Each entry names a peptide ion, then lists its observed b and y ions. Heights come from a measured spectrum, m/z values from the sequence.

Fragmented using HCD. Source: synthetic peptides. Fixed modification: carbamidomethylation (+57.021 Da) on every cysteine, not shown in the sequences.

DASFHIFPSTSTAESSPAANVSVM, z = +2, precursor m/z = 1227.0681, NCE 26
150.058   2 y1
249.127   3 y2
336.159   5 y3
421.172   2 b4
435.227   4 y4
549.270   6 y5
558.231   5 b5
620.307   4 y6
671.315   17 b6
691.344   2 y7
746.341   2 b14++
788.397   40 y8
818.383   48 b7
833.373   3 b16++
875.429   8 y9
915.436   2 b8
917.418   10 b18++
952.937   17 b19++
962.461   4 y10
1002.468   4 b9
1009.958   21 b20++
1059.492   100 b21++
1091.504   3 y11
1103.008   12 b22++
1103.516   10 b10
1152.543   7 b23++
1190.548   3 b11
1291.595   3 b12
1362.632   7 b13
1491.675   5 b14
1578.707   3 b15
1665.739   5 b16

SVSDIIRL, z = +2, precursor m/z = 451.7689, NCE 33
187.108   17 b2
274.140   1 b3
288.203   6 y2
401.287   12 y3
514.371   24 y4
629.398   11 y5
716.430   100 y6

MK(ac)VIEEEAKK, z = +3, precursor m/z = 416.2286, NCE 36
147.113   20 y1
275.208   24 y2
302.153   100 b2
346.245   23 y3
401.222   74 b3
475.287   13 y4
514.306   7 b4
604.330   16 y5
733.373   18 y6
846.457   13 y7
945.525   2 y8

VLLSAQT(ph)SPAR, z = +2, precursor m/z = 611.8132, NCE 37
175.119   13 y1
213.160   100 b2
246.156   3 y2
326.244   5 b3
343.209   29 y3
370.160   5 y6++
405.679   5 y7++
413.276   2 b4
430.241   40 y4
449.195   3 y8++
505.737   2 y9++
612.372   2 b6
739.313   4 y6
810.351   13 y7
897.383   37 y8
1010.467   16 y9

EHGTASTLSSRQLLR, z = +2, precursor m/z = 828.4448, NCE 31
175.119   33 y1
267.109   19 b2
324.130   8 b3
425.178   3 b4
496.215   3 b5
583.247   3 b6
616.359   2 y11++
695.394   13 y13++
763.924   100 y14++
1389.781   4 y13
1481.771   12 b14

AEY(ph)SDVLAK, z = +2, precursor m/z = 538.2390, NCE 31
147.113   44 y1
201.087   50 b2
218.150   62 y2
331.234   46 y3
430.302   24 y4
444.117   21 b3
502.720   18 y8++
531.149   4 b4
545.329   10 y5
632.361   36 y6
646.176   21 b5
745.244   15 b6
858.328   5 b7
875.391   100 y7
1004.434   10 y8

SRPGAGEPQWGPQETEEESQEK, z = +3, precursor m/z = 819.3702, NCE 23
147.113   7 y1
244.140   25 b2
276.155   7 y2
376.688   3 b8++
404.214   5 y3
440.717   16 b9++
490.214   2 y8++
491.246   18 y4
526.273   3 b6
533.757   34 b10++
562.268   54 b11++
610.794   10 b12++
620.289   11 y5
655.316   75 b7
667.291   100 y11++
674.823   18 b13++
695.802   52 y12++
739.345   23 b14++
749.331   21 y6
752.369   2 b8
788.842   46 y13++
854.390   5 b16++
878.374   23 y7
880.427   84 b9
901.397   31 y15++
918.911   3 b17++
979.421   38 y8
983.432   3 b18++
1066.506   48 b10
1106.985   16 y20++
1108.464   31 y9
1123.528   51 b11
1155.499   2 b21++
1236.523   7 y10
1333.575   36 y11
1390.597   48 y12
1576.676   10 y13

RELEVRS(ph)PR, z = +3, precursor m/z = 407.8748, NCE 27
175.119   9 y1
272.172   100 y2
286.151   3 b2
347.673   23 y5++
392.227   13 b6++
399.235   6 b3
475.726   39 b7++
528.278   37 b4
533.258   4 y8++
627.346   3 b5

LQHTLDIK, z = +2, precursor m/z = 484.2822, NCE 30
147.113   42 y1
242.150   19 b2
260.197   100 y2
363.711   22 y6++
375.224   5 y3
379.209   18 b3
427.740   4 y7++
480.257   7 b4
488.308   10 y4
589.356   20 y5
593.341   3 b5
708.367   43 b6
726.414   68 y6
821.452   3 b7
854.473   5 y7

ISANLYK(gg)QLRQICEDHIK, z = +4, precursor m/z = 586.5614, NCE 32
147.113   27 y1
201.123   31 b2
260.197   23 y2
386.203   17 b4
397.256   24 y3
512.283   10 y4
561.298   4 y12+++
599.803   21 y9++
615.653   18 y13+++
641.325   10 y5
653.347   18 y14+++
656.346   32 y10++
691.362   15 y15+++
715.041   4 y16+++
720.375   59 y11++
744.051   16 y17+++
801.356   23 y6
841.444   77 y12++
922.975   100 y13++
979.517   41 y14++
1036.539   33 y15++
1042.499   11 y8

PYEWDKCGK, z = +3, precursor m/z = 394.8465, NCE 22
147.113   4 y1
204.134   3 y2
246.634   11 y4++
261.123   9 b2
304.147   2 y5++
364.165   15 y3
390.166   11 b3
397.187   17 y6++
461.708   24 y7++
490.203   2 b7++
492.260   8 y4
543.240   100 y8++
576.245   2 b4
607.287   7 y5
691.272   5 b5
793.366   11 y6
922.409   1 y7

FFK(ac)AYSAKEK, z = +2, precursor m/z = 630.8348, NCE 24
147.113   9 y1
276.155   8 y2
295.144   21 b2
404.250   6 y3
465.250   69 b3
475.287   8 y4
483.766   69 y8++
536.287   16 b4
557.301   57 y9++
562.320   24 y5
699.350   6 b5
725.383   48 y6
786.382   2 b6
796.420   100 y7
857.419   2 b7
966.525   82 y8
985.514   2 b8
1113.594   6 y9
1114.557   13 b9

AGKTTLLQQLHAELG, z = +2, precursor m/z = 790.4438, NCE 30
189.123   9 y2
257.161   21 b3
358.208   33 b4
459.256   14 b5
471.274   3 b9++
526.262   36 y5
572.340   32 b6
596.346   31 b11++
631.864   28 b12++
639.346   10 y6
685.424   24 b7
696.386   100 b13++
726.414   10 y13++
752.928   36 b14++
754.925   6 y14++
767.405   14 y7
813.483   11 b8
895.463   25 y8
941.541   8 b9
1008.547   37 y9
1054.625   13 b10
1121.631   19 y10
1191.684   10 b11
1222.679   22 y11
1262.722   5 b12
1323.727   22 y12